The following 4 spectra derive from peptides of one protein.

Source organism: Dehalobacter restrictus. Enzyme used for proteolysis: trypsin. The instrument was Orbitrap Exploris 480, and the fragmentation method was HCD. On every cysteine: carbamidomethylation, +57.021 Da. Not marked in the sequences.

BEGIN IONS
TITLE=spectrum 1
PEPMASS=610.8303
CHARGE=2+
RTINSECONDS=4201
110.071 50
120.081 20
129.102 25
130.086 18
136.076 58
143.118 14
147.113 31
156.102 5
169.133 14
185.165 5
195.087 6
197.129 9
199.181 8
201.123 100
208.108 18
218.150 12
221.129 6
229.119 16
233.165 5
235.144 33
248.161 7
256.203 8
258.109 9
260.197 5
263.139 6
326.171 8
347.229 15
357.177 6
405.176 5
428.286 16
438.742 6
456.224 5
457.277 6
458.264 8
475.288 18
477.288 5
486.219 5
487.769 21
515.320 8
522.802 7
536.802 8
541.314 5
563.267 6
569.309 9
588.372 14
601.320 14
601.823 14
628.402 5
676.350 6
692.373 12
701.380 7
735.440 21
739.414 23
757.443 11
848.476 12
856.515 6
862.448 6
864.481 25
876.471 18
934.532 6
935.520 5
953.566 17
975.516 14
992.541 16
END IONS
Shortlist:
1) DIQEFIQSIK, 99%
Peak annotations: 120.081 -> F immonium, 129.102 -> y1-H2O, 130.086 -> y1-NH3, 147.113 -> y1, 201.123 -> a2, 229.119 -> b2, 258.109 -> int. QE, 260.197 -> y2, 347.229 -> y3, 357.177 -> b3, 405.176 -> int. QEF, 457.277 -> y4-H2O, 458.264 -> y4-NH3, 475.288 -> y4, 486.219 -> b4, 487.769 -> y8-H2O²⁺, 588.372 -> y5, 601.823 -> precursor-H2O²⁺, 735.440 -> y6, 864.481 -> y7, 975.516 -> y8-NH3, 992.541 -> y8

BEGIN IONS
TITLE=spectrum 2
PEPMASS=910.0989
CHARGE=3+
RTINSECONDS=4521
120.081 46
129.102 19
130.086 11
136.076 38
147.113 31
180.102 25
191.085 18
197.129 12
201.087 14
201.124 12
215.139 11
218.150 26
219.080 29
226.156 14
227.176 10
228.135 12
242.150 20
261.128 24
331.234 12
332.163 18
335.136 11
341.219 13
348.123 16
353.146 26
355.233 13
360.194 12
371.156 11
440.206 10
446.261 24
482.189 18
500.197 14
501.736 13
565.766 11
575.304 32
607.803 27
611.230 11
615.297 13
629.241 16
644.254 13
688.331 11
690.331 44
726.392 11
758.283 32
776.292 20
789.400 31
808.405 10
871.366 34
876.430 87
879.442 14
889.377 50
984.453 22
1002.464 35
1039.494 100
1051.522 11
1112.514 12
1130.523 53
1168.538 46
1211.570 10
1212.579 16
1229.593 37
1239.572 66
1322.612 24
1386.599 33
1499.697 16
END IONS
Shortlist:
1) EGTTEEELLQVLM[+15.9949]AEYSVDEDIAK, 99%
Peak annotations: 129.102 -> y1-H2O, 130.086 -> y1-NH3, 136.076 -> Y immonium, 147.113 -> y1, 191.085 -> int. M[+15.9949]A-CO, 201.087 -> int. AE, 201.124 -> y2-NH3, 218.150 -> y2, 219.080 -> int. M[+15.9949]A, 227.176 -> int. LL, 228.135 -> int. QV, 242.150 -> int. LQ, 261.128 -> int. LM[+15.9949], 331.234 -> y3, 332.163 -> int. LM[+15.9949]A, 341.219 -> int. LQV, 348.123 -> int. M[+15.9949]AE, 355.233 -> int. LLQ, 360.194 -> int. VLM[+15.9949], 371.156 -> b4-H2O, 446.261 -> y4, 500.197 -> b5-H2O, 575.304 -> y5, 629.241 -> b6-H2O, 690.331 -> y6, 758.283 -> b7-H2O, 776.292 -> b7, 789.400 -> y7, 871.366 -> b8-H2O, 876.430 -> y8, 889.377 -> b8, 984.453 -> b9-H2O, 1002.464 -> b9, 1039.494 -> y9, 1112.514 -> b10-H2O, 1130.523 -> b10, 1168.538 -> y10, 1211.570 -> b11-H2O, 1229.593 -> b11, 1239.572 -> y11, 1322.612 -> y12-CH4SO, 1386.599 -> y12, 1499.697 -> y13

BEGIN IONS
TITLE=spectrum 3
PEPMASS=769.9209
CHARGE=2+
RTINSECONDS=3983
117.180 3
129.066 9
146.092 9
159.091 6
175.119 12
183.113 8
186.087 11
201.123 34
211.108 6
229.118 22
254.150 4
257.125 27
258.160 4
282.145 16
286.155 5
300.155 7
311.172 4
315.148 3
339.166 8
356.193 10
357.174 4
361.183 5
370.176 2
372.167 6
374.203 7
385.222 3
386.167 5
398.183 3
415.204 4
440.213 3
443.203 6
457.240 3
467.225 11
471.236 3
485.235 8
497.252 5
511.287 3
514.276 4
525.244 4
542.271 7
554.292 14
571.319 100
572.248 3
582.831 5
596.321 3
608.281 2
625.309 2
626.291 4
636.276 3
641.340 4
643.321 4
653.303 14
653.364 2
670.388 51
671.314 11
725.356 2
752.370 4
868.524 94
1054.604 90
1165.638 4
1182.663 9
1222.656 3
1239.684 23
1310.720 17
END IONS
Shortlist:
1) EVAGQWVVVPLGER, 99%
Peak annotations: 129.066 -> int. AG, 159.091 -> W immonium, 175.119 -> y1, 186.087 -> int. GQ, 201.123 -> a2, 211.108 -> b2-H2O, 229.118 -> b2, 257.125 -> int. AGQ, 258.160 -> int. WV-CO, 282.145 -> b3-H2O, 286.155 -> int. WV, 300.155 -> b3, 315.148 -> int. QW, 339.166 -> b4-H2O, 356.193 -> int. VAGQ, 357.174 -> b4, 361.183 -> y3, 372.167 -> int. GQW, 385.222 -> int. WVV, 443.203 -> int. AGQW, 457.240 -> y4-NH3, 467.225 -> b5-H2O, 471.236 -> int. GQWV, 485.235 -> b5, 554.292 -> y5-NH3, 571.319 -> y5, 582.831 -> y10-H2O²⁺, 643.321 -> a6, 653.303 -> b6-H2O, 653.364 -> y6-NH3, 670.388 -> y6, 671.314 -> b6, 752.370 -> b7-H2O, 868.524 -> y8, 1054.604 -> y9, 1165.638 -> y10-NH3, 1182.663 -> y10, 1222.656 -> y11-NH3, 1239.684 -> y11, 1310.720 -> y12

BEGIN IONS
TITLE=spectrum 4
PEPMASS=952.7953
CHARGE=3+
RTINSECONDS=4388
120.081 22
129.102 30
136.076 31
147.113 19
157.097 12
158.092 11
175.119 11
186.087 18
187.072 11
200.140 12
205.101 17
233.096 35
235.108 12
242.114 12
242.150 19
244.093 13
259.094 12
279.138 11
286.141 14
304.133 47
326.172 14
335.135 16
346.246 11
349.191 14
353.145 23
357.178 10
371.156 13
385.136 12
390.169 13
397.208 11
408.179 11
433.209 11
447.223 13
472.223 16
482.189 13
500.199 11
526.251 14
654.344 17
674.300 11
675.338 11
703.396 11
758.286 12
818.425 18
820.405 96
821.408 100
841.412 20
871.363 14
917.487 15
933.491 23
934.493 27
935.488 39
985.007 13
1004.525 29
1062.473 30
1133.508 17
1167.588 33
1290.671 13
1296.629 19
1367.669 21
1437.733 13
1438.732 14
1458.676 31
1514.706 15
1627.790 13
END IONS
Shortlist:
1) EGTTEEELLQVLM[+15.9949]AEYSVDEDIAKK, 99%
Peak annotations: 129.102 -> y1-H2O, 136.076 -> Y immonium, 147.113 -> y1, 187.072 -> b2, 346.246 -> y3, 371.156 -> b4-H2O, 500.199 -> b5-H2O, 675.338 -> y12-H2O²⁺, 703.396 -> y6, 758.286 -> b7-H2O, 818.425 -> y7, 871.363 -> b8-H2O, 917.487 -> y8, 1004.525 -> y9, 1167.588 -> y10, 1296.629 -> y11, 1367.669 -> y12, 1514.706 -> y13, 1627.790 -> y14

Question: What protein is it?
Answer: PqqD family peptide modification chaperone (GQ588_09900, A0A857DKK4).

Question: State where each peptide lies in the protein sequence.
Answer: EVAGQWVVVPLGER (11-24), EGTTEEELLQVLMAEYSVDEDIAK (47-70), EGTTEEELLQVLMAEYSVDEDIAKK (47-71), DIQEFIQSIK (72-81).

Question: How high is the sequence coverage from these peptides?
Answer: 49 of 88 residues, which is 56%.